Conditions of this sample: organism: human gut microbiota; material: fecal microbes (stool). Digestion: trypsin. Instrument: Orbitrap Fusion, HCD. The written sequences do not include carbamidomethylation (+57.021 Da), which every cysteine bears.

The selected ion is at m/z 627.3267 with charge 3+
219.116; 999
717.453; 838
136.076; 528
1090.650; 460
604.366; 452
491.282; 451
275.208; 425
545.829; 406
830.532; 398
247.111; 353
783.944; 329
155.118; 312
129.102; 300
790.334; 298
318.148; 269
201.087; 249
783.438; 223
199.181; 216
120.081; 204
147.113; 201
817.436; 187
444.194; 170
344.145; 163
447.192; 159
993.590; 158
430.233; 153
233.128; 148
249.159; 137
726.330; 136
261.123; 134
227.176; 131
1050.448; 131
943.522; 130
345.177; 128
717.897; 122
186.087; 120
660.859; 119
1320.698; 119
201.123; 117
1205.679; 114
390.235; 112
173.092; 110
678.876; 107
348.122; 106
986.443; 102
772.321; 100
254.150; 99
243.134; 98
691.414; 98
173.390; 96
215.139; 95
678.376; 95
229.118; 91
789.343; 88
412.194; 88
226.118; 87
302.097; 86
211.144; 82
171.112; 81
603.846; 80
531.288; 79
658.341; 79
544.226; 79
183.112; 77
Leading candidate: M(+15.99)VAELDDPYILITDKK
Conf.: 0.90
Explained intensity: 76%
Bonds covered: 14 of 15
Measured neutral mass: 1878.958 Da
Peak labels: y1-H2O at 129.102; Y immonium at 136.076; y1 at 147.113; internal VA at 171.112; internal AE-CO at 173.092; b2-CH4SO at 183.112; internal IL-CO at 199.181; internal AE at 201.087; internal LD-CO at 201.123; internal IT at 215.139; a2 at 219.116; internal IL at 227.176; internal LD at 229.118; internal PY-CO at 233.128; internal EL at 243.134; b2 at 247.111; b3-CH4SO at 254.150; internal PY at 261.123; y2 at 275.208; b3 at 318.148; internal LDD at 344.145; internal TDK at 345.177; y3 at 390.235; b4 at 447.192; y4 at 491.282; y9^2 at 545.829; y5 at 604.366; y11^2 at 660.859; y6 at 717.453; b7-CH4SO at 726.330; b7-H2O at 772.321; b7 at 790.334; y14^2 at 817.436; y7 at 830.532; b9-CH4SO at 986.443; y8 at 993.590; b9 at 1050.448; y9 at 1090.650; y10 at 1205.679; y11 at 1320.698